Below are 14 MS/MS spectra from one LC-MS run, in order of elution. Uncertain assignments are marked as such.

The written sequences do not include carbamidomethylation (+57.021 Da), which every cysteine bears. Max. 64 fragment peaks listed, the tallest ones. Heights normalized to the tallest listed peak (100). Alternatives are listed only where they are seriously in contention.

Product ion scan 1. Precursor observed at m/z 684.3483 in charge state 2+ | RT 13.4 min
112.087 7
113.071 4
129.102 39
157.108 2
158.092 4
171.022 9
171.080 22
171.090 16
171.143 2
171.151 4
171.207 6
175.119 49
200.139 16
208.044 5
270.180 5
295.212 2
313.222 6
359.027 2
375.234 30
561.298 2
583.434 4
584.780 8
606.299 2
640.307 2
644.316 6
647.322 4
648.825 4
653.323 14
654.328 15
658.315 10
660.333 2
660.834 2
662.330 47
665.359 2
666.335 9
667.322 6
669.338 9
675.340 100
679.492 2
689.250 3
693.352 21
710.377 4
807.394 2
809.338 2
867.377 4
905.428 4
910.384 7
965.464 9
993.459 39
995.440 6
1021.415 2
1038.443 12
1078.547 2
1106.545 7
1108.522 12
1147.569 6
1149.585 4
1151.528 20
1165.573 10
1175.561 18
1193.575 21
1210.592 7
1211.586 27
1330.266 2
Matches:
* AKLQTENGELSR, carrying a sodium ion in place of a proton (+21.982 Da) at an undetermined site [fairly confident]
Marked peaks: 112.09 [immonium R-NH3], 157.11 [y1-H2O], 158.09 [y1-NH3], 175.12 [y1], 200.14 [b2], 295.21 [b3-H2O], 313.22 [b3], 375.23 [y3], 561.30 [y5], 584.78 [y10++], 648.83 [y11++], 658.32 [y6-NH3], 665.36 [a6], 675.34 [y6], 693.35 [b6], 807.39 [b7], 809.34 [y7-NH3], 910.38 [y8-NH3], 965.46 [a9], 993.46 [b9], 1038.44 [y9-NH3], 1078.55 [a10], 1106.55 [b10], 1151.53 [y10-NH3], 1165.57 [a11], 1175.56 [b11-H2O], 1193.58 [b11]

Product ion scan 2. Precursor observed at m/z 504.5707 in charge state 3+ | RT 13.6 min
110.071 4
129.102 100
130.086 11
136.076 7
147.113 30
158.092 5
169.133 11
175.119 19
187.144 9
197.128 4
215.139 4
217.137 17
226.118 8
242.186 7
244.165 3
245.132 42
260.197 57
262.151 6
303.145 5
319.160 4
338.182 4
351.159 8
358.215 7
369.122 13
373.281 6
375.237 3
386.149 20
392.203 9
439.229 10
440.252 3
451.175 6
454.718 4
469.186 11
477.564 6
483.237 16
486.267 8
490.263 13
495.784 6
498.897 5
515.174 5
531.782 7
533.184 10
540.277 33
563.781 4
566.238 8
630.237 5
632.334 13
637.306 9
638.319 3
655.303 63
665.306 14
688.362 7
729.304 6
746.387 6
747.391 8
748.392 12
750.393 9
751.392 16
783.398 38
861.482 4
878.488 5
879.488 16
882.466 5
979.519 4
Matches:
* CN(-nh3)KM(ox)PVKDTTYR [leaning]
Marked peaks: 136.08 [immonium Y], 158.09 [y1-NH3], 175.12 [y1], 338.18 [y2], 369.12 [b3-NH3], 386.15 [b3], 392.20 [y6++], 439.23 [y3], 440.25 [internal PVKD], 469.19 [b4-CH4SO], 483.24 [parent-CH4SO+++], 490.26 [y8++], 498.90 [parent-NH3+++], 515.17 [b4-H2O], 531.78 [y9-CH4SO++], 533.18 [b4], 540.28 [y4], 563.78 [y9++], 566.24 [b5-CH4SO], 630.24 [b5], 655.30 [y5], 665.31 [b6-CH4SO], 729.30 [b6], 783.40 [y6], 882.47 [y7], 979.52 [y8]

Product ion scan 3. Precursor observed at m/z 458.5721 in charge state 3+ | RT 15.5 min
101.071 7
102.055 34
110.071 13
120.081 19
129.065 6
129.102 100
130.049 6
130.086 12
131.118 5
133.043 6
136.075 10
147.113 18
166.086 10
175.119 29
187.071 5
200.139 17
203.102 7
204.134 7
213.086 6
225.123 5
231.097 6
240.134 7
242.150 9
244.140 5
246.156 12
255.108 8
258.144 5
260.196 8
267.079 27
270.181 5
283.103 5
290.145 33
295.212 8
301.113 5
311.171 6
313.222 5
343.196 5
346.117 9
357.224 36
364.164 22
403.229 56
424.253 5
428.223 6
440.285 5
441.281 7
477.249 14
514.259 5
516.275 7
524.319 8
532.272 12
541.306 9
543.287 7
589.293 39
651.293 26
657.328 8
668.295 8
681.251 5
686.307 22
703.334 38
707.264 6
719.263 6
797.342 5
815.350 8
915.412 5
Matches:
* AKLQTENGELS(fo)R [fairly confident]
Marked peaks: 101.07 [immonium Q], 102.06 [immonium E], 175.12 [y1], 200.14 [b2], 283.10 [internal ENG-H2O], 290.15 [y2], 295.21 [b3-H2O], 301.11 [internal ENG], 313.22 [b3], 343.20 [internal LQT], 403.23 [y3], 424.25 [b4-NH3], 441.28 [b4], 514.26 [y4-H2O], 524.32 [b5-H2O], 532.27 [y4], 589.29 [y5], 686.31 [y6-NH3], 703.33 [y6], 815.35 [y7-NH3], 915.41 [y8-H2O]

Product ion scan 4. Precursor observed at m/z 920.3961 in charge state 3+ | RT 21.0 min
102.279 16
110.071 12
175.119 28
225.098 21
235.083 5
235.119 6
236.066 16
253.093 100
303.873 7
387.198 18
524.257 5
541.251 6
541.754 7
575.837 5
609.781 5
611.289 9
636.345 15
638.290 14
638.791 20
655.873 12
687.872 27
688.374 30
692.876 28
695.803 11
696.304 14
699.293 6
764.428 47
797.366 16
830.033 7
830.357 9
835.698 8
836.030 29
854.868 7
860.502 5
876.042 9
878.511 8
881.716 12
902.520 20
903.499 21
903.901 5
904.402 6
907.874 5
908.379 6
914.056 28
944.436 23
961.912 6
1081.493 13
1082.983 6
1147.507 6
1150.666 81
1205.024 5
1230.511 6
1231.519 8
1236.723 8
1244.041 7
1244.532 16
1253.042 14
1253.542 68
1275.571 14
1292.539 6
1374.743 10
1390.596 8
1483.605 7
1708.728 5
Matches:
* DHPDENKDVSTEN(deam)GHHFWSHPDR via the M+2 peak [fairly confident]
Marked peaks: 110.07 [immonium H], 175.12 [y1], 225.10 [a2], 235.08 [b2-H2O], 253.09 [b2], 387.20 [y3], 524.26 [y4], 541.25 [y8++], 541.75 [y8++ 13C], 609.78 [y9++], 611.29 [y5], 638.29 [y10++], 638.79 [y10++ 13C], 695.80 [y11++], 696.30 [y11++ 13C], 699.29 [internal PDENKD], 797.37 [y6], 835.70 [y21+++], 836.03 [y21+++ 13C], 903.90 [y15++], 904.40 [y15++ 13C], 914.06 [parent-NH3+++], 944.44 [y7], 1081.49 [y8], 1244.04 [y21-H2O++], 1244.53 [y21-NH3++], 1253.04 [y21++], 1253.54 [y21++ 13C], 1275.57 [y10], 1390.60 [y11]

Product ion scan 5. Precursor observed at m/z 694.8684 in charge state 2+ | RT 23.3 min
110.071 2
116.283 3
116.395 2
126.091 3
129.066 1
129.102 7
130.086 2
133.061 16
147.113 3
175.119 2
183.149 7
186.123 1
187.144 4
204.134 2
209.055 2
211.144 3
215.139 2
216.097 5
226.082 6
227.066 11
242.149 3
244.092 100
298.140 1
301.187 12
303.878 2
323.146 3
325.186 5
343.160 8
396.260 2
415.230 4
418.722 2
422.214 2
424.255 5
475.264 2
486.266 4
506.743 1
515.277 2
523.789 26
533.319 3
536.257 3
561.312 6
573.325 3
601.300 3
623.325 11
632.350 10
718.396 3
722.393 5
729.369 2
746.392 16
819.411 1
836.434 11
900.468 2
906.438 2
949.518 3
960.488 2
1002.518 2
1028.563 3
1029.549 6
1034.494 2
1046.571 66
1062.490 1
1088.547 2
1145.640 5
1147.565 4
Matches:
* N(deam)QVPINVHANPGK [tentative]
* NQ(deam)VPINVHANPGK [tentative]
The fragments leave the site open.
Marked peaks, taking the likeliest candidate: 110.07 [immonium H], 129.10 [y1-H2O], 130.09 [y1-NH3], 147.11 [y1], 183.15 [internal PI-CO], 186.12 [y2-H2O], 204.13 [y2], 211.14 [internal PI], 216.10 [a2], 226.08 [b2-H2O], 227.07 [b2-NH3], 244.09 [b2], 301.19 [y3], 323.15 [internal HAN], 325.19 [internal QVP], 343.16 [b3], 415.23 [y4], 418.72 [y8++], 422.21 [internal NVHA], 424.26 [internal VPIN], 475.26 [y9++], 486.27 [y5], 515.28 [y10-NH3++], 523.79 [y10++], 561.31 [internal PINVH], 573.33 [y11++], 623.33 [y6], 632.35 [internal PINVHA], 722.39 [y7], 819.41 [y8-NH3], 836.43 [y8], 949.52 [y9], 1029.55 [y10-NH3], 1046.57 [y10], 1088.55 [b10], 1145.64 [y11]

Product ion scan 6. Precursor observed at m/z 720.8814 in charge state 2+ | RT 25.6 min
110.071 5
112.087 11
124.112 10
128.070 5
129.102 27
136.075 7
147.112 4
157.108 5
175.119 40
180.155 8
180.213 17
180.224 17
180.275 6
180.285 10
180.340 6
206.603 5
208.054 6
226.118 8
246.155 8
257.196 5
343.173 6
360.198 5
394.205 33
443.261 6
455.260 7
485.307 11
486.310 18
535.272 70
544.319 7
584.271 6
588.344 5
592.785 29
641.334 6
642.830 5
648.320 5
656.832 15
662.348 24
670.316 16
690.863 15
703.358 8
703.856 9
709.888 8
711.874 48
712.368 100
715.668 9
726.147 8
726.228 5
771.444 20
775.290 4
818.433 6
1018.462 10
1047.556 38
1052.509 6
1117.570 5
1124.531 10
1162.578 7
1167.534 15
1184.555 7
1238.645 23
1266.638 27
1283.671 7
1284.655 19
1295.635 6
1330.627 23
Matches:
* KKDFELNALNAR and a sodium ion in place of a proton (+21.982 Da), position not fixed by the fragments [fairly confident]
Marked peaks: 112.09 [immonium R-NH3], 157.11 [y1-H2O], 175.12 [y1], 246.16 [y2], 257.20 [b2], 343.17 [y3-NH3], 360.20 [y3], 394.21 [b3], 544.32 [y5], 584.27 [y10-NH3++], 592.79 [y10++], 641.33 [y6-NH3], 648.32 [y11-NH3++], 656.83 [y11++], 670.32 [b5], 711.87 [parent-H2O++], 712.37 [parent-NH3++], 771.44 [y7], 1047.56 [y9], 1167.53 [y10-NH3], 1184.56 [y10], 1238.65 [a11], 1266.64 [b11], 1295.64 [y11-NH3]

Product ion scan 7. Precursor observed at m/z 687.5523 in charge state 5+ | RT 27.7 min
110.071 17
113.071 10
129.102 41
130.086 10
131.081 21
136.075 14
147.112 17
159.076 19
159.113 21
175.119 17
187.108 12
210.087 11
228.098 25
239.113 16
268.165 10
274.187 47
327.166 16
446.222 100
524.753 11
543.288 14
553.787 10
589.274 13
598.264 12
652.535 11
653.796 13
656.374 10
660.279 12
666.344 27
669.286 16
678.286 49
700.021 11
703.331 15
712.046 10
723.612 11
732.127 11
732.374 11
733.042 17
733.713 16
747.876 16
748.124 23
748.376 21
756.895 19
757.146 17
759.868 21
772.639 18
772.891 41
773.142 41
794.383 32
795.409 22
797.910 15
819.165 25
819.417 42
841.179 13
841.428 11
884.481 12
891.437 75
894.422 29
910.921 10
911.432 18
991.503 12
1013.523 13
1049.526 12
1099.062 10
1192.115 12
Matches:
* ASSVVVSGTPIRRPMGQM(ox)KPDDSKPPVYGACK via the M+2 peak [doubtful]
* ASSVVVSGTPIRRPM(ox)GQMKPDDSKPPVYGACK via the M+2 peak [doubtful]
The fragments leave the site open.
Marked peaks, taking the likeliest candidate: 129.10 [y1-H2O], 130.09 [y1-NH3], 131.08 [a2], 136.08 [immonium Y], 147.11 [y1], 159.08 [b2], 228.10 [b3-H2O], 327.17 [b4-H2O], 446.22 [y8++], 553.79 [y10++], 598.26 [y5], 794.38 [y7], 891.44 [y8]

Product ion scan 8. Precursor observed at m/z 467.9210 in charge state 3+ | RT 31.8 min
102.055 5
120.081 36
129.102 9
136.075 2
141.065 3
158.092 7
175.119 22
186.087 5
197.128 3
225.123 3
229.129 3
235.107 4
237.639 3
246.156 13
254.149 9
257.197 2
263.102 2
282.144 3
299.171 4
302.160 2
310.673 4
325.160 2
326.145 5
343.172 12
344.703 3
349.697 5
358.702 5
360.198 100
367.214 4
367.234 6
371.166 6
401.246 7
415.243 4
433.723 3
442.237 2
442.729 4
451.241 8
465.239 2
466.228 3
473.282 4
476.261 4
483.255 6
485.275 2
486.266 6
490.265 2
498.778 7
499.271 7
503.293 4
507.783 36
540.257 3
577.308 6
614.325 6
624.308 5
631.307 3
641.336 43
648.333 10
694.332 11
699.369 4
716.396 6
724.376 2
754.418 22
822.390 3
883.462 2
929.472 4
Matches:
* KKDFELN(-nh3)ALNAR [leaning]
Marked peaks: 102.06 [immonium E], 120.08 [immonium F], 129.10 [b2++], 158.09 [y1-NH3], 175.12 [y1], 186.09 [internal NA], 229.13 [y2-NH3], 235.11 [internal DF-CO], 246.16 [y2], 257.20 [b2], 263.10 [internal DF], 282.14 [internal LN(-nh3)A], 299.17 [internal ALN], 343.17 [y3-NH3], 360.20 [y3], 433.72 [y8-NH3++], 442.24 [y8++], 465.24 [b8++], 473.28 [y4], 614.33 [b11++], 624.31 [y6-NH3], 631.31 [b5-NH3], 641.34 [y6], 648.33 [b5], 754.42 [y7], 883.46 [y8], 929.47 [b8]

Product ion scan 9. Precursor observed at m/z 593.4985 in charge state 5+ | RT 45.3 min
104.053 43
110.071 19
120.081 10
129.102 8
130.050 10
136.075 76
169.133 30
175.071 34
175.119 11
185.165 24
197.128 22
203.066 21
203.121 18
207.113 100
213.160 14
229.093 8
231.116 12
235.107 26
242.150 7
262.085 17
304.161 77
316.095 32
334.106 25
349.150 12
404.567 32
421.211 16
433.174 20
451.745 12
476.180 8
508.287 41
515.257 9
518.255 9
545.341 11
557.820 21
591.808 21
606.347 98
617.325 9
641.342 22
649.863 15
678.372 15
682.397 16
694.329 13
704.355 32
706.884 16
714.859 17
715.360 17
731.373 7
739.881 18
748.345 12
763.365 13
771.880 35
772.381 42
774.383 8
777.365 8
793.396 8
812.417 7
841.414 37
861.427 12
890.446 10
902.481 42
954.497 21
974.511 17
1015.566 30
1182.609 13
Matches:
* DSMVIQWHEPVNNGGSPVIGYHLERK via the M+1 peak [fairly confident]
Marked peaks: 104.05 [immonium M], 110.07 [immonium H], 129.10 [y1-H2O], 136.08 [immonium Y], 169.13 [internal PV-CO], 175.07 [a2], 185.17 [internal VI-CO], 197.13 [internal PV], 203.07 [b2], 203.12 [internal MV-CO], 213.16 [internal VI], 229.09 [internal NN], 231.12 [internal MV], 242.15 [internal IQ], 316.10 [b3-H2O], 334.11 [b3], 404.57 [y10+++], 433.17 [b4], 451.75 [y7++], 508.29 [y8++], 545.34 [y4], 557.82 [y9++], 606.35 [y10++], 649.86 [y11++], 678.37 [y12++], 682.40 [y5], 706.88 [y13++], 812.42 [y15-NH3++], 902.48 [y7], 974.51 [y18-H2O++], 1015.57 [y8]

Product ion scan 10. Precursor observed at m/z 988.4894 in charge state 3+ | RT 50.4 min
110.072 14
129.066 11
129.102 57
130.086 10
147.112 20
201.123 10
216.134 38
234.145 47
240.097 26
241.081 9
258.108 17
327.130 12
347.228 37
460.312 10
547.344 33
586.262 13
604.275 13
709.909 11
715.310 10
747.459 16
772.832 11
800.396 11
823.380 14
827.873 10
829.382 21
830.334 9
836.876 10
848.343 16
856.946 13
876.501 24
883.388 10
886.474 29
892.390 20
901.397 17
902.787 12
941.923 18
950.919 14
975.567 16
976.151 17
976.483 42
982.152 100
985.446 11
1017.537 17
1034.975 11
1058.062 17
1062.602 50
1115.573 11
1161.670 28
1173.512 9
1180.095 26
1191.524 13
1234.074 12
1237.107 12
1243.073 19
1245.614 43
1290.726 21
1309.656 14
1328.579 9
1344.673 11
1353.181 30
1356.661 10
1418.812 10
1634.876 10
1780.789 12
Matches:
* EQSKMEDTLEHTDKEVSVETVSILSK via the M+1 peak [confident]
Marked peaks: 110.07 [immonium H], 129.10 [y1-H2O], 130.09 [y1-NH3], 147.11 [y1], 201.12 [internal TV], 216.13 [y2-H2O], 234.15 [y2], 240.10 [b2-H2O], 241.08 [b2-NH3], 258.11 [b2], 327.13 [b3-H2O], 347.23 [y3], 460.31 [y4], 547.34 [y5], 586.26 [b5-H2O], 604.28 [b5], 709.91 [y13++], 715.31 [b12++], 747.46 [y7], 772.83 [b13++], 827.87 [b14-H2O++], 830.33 [b7-H2O], 836.88 [b14++], 848.34 [b7], 876.50 [y8], 886.47 [y16++], 892.39 [b15-H2O++], 901.40 [b15++], 941.92 [b16-H2O++], 975.57 [y9], 982.15 [parent-H2O+++], 985.45 [b17-H2O++], 1034.98 [b18-H2O++], 1058.06 [y19++], 1062.60 [y10], 1115.57 [y20++], 1161.67 [y11], 1173.51 [b10-H2O], 1180.10 [y21++], 1191.52 [b10], 1237.11 [y22-NH3++], 1243.07 [b22-H2O++], 1245.61 [y22++], 1309.66 [y23++], 1328.58 [b11], 1344.67 [y24-NH3++], 1353.18 [y24++], 1418.81 [y13], 1634.88 [y15]

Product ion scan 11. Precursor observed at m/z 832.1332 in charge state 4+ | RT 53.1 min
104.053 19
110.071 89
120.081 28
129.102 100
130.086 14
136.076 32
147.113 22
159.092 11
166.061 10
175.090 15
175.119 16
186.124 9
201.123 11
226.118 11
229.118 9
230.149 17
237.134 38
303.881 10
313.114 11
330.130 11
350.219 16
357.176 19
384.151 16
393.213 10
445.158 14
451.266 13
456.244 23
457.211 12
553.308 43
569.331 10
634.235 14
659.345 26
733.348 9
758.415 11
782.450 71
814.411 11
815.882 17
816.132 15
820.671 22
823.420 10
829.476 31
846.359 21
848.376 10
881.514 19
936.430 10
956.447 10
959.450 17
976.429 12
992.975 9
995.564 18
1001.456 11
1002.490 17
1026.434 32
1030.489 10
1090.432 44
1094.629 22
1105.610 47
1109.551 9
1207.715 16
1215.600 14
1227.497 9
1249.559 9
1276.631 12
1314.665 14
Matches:
* MADKDGDLIATKEEFTAFLHPEEYDYM(ox)K via the M+2 peak [fairly confident]
Marked peaks: 104.05 [immonium M], 110.07 [immonium H], 120.08 [immonium F], 129.10 [y1-H2O], 130.09 [y1-NH3], 136.08 [immonium Y], 147.11 [y1], 175.09 [a2], 230.15 [y2-CH4SO], 393.21 [y3-CH4SO], 457.21 [y3], 634.24 [internal PEEYD], 846.36 [b8], 956.45 [b25+++], 959.45 [b9], 1002.49 [a10], 1026.43 [y8-CH4SO], 1030.49 [b10], 1090.43 [y8], 1227.50 [y9]

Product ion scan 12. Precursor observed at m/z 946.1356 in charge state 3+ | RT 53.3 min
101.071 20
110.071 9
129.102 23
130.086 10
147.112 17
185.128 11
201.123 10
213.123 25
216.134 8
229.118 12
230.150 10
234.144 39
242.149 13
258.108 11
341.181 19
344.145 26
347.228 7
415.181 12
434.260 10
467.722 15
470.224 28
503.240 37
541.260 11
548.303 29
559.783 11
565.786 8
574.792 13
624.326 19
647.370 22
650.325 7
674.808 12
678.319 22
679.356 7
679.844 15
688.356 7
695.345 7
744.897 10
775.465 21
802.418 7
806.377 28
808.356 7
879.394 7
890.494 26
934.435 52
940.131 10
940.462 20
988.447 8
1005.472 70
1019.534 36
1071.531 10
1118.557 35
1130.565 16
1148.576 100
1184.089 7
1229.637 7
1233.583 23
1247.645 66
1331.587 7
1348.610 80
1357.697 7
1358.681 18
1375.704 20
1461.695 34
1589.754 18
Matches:
* (fo)-ALQEAHQQALDDLQVEEDKVNSLSK [leaning]
Marked peaks: 101.07 [immonium Q], 110.07 [immonium H], 129.10 [y1-H2O], 130.09 [y1-NH3], 147.11 [y1], 185.13 [a2], 201.12 [internal SL], 213.12 [b2], 216.13 [y2-H2O], 229.12 [internal LD], 234.14 [y2], 242.15 [internal LQ], 258.11 [internal QE], 341.18 [b3], 344.15 [internal LDD], 347.23 [y3], 415.18 [internal ALDD], 434.26 [y4], 467.72 [b8++], 470.22 [b4], 503.24 [b9++], 541.26 [b5], 548.30 [y5], 559.78 [b10++], 565.79 [y10-H2O++], 574.79 [y10++], 624.33 [y11++], 647.37 [y6], 650.33 [a6], 674.81 [b12++], 678.32 [b6], 679.36 [y12-H2O++], 679.84 [y12-NH3++], 688.36 [y12++], 744.90 [y13++], 775.47 [y7], 802.42 [y14++], 806.38 [b7], 890.49 [y8], 934.44 [b8], 940.13 [parent-H2O+++], 940.46 [parent-NH3+++], 988.45 [b9-NH3], 1005.47 [b9], 1019.53 [y9], 1071.53 [y19-NH3++], 1118.56 [b10], 1130.57 [y10-H2O], 1148.58 [y10], 1184.09 [y21++], 1229.64 [y11-H2O], 1233.58 [b11], 1247.65 [y11], 1331.59 [b12-NH3], 1348.61 [b12], 1357.70 [y12-H2O], 1358.68 [y12-NH3], 1375.70 [y12], 1461.70 [b13], 1589.75 [b14]

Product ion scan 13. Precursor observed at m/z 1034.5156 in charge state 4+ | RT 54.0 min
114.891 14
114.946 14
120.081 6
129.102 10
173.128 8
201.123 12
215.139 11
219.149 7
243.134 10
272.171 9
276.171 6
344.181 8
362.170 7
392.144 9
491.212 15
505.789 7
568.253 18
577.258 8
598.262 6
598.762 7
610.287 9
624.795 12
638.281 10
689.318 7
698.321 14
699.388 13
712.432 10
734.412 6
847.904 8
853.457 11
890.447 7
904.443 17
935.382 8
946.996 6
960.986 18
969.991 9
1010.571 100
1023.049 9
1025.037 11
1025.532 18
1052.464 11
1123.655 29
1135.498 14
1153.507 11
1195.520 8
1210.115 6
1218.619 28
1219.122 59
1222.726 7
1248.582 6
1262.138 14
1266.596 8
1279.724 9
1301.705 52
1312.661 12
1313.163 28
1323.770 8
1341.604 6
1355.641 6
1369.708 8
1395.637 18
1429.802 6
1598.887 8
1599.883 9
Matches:
* VTPDHENSTATLEITSPTSEEFFSSTTVIPTLGNQKPR via the M+3 peak [fairly confident]
Marked peaks: 120.08 [immonium F], 173.13 [a2], 201.12 [b2], 215.14 [internal TL], 243.13 [internal LE], 272.17 [y2], 344.18 [internal TLE], 491.21 [b9++], 505.79 [y9++], 568.25 [b11-H2O++], 577.26 [b11++], 624.80 [b12-H2O++], 689.32 [b13-H2O++], 698.32 [b13++], 699.39 [y6], 1010.57 [y9], 1052.46 [b10], 1123.66 [y10], 1135.50 [b11-H2O], 1153.51 [b11], 1210.12 [y22-NH3++], 1218.62 [y22++], 1219.12 [y22++ 13C], 1222.73 [y11], 1248.58 [b12-H2O], 1262.14 [y23++], 1266.60 [b12], 1312.66 [y24++], 1313.16 [y24++ 13C], 1323.77 [y12], 1395.64 [b13], 1598.89 [y15], 1599.88 [y15 13C]

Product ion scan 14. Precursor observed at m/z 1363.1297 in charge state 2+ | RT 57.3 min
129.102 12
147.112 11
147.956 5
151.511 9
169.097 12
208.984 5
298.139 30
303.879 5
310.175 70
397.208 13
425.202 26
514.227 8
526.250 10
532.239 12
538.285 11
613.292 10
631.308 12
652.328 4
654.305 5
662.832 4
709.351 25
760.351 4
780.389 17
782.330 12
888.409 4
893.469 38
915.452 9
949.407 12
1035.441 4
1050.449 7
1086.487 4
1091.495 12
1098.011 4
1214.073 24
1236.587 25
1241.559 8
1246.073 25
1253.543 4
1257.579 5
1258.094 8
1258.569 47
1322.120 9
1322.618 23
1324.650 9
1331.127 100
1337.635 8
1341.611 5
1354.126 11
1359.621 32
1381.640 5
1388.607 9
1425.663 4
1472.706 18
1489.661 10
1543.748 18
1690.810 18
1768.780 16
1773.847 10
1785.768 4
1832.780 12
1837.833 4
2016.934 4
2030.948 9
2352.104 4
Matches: none found

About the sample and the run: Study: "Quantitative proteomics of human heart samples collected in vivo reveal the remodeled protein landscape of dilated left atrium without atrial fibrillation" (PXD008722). Organism: Homo sapiens. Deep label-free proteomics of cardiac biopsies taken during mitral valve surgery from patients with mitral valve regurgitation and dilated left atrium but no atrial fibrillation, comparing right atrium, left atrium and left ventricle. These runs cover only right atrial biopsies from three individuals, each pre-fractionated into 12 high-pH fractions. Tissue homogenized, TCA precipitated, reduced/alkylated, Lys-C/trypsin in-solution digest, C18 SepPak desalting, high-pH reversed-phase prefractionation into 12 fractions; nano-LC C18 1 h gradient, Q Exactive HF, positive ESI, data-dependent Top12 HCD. Conditions of this sample: material: right atrium biopsy; clinical group: mitral valve regurgitation; fraction: 2. Protein digestion was performed with trypsin. The fragments were produced by HCD.